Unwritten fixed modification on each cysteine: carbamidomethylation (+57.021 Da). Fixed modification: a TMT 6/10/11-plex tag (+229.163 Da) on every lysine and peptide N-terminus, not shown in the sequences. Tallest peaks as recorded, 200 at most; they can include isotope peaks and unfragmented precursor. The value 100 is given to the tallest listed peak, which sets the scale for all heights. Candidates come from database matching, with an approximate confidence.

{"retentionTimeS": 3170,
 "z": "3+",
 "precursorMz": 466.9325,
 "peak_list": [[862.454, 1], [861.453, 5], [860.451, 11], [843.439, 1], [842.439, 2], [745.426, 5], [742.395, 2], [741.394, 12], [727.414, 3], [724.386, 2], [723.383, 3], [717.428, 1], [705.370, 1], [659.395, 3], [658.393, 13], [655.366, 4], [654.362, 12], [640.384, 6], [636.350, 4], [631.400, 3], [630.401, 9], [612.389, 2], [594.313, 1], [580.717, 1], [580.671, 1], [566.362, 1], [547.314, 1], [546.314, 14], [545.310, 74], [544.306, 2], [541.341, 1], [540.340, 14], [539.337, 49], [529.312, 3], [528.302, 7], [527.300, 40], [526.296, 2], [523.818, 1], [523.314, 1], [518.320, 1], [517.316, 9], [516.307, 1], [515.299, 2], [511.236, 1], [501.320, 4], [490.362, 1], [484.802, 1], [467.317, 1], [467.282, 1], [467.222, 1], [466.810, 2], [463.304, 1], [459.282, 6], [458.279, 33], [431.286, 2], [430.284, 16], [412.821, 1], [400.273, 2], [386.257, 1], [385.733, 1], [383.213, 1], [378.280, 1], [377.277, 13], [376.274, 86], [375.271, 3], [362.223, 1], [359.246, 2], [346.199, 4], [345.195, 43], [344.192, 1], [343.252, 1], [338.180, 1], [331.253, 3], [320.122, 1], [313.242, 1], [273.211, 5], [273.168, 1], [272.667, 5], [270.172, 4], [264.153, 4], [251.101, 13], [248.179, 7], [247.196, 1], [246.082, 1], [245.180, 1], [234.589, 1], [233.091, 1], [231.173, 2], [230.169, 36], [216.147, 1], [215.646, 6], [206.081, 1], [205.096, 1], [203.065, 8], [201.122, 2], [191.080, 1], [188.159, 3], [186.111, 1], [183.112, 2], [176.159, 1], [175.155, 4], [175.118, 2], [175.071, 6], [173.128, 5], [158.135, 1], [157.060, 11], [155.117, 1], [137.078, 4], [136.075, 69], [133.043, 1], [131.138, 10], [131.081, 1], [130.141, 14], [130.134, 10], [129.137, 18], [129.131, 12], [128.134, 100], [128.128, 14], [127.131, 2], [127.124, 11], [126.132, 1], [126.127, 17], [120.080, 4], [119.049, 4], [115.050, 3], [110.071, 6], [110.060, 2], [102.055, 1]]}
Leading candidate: unassigned
Observed mass: 1397.776 Da

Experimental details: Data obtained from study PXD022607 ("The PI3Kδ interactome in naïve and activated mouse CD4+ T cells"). The sample comes from Mus musculus. The sample: material: CD4+ T cell blasts; extract: streptavidin affinity purification; mixed: p110δ-AviTag vs control pull-down, unstimulated vs TCR-stimulated. Protease used: trypsin. Peptides were fragmented with HCD and the spectra were recorded on Q Exactive Plus.